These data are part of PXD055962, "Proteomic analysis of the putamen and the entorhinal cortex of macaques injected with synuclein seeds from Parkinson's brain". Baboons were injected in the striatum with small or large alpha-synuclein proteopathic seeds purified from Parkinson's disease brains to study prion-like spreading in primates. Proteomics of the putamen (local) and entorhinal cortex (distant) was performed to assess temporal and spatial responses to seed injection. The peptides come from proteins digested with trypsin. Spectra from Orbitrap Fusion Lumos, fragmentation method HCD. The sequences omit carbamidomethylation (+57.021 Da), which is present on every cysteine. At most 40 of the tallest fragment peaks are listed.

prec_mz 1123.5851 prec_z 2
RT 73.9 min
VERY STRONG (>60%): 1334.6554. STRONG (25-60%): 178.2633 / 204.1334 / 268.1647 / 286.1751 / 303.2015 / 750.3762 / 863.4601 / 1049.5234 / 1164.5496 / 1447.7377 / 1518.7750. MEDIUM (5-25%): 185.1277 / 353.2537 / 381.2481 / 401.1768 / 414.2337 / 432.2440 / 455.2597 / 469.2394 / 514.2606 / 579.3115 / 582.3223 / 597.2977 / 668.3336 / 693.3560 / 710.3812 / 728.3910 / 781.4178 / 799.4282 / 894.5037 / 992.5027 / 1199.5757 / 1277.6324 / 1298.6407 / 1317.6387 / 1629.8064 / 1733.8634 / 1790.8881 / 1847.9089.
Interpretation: LATLGGSQALGLDGEIGNFEVGK, confident, 99%
Mods: none
Intensity explained: 87%
Cleavages seen: 19 of 22
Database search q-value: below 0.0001
Protein: Guanine deaminase (GDA, A0A8I5MZX5)
Measured neutral mass: 2245.156 Da
Assigned peaks: b2 (185.13) | y2 (204.13) | b3-H2O (268.16) | b3 (286.18) | y3 (303.20) | b4-H2O (381.25) | y4-H2O (414.23) | y4 (432.24) | y5 (579.31) | b7-H2O (582.32) | y6 (693.36) | b8-H2O (710.38) | b8 (728.39) | y7 (750.38) | b9-H2O (781.42) | b9 (799.43) | y8 (863.46) | b10-H2O (894.50) | y9 (992.50) | y10 (1049.52) | y11 (1164.55) | y12 (1277.63) | y13-NH3 (1317.64) | y13 (1334.66) | y14 (1447.74) | y15 (1518.78) | y16-NH3 (1629.81) | y17 (1733.86) | y18 (1790.89) | y19 (1847.91)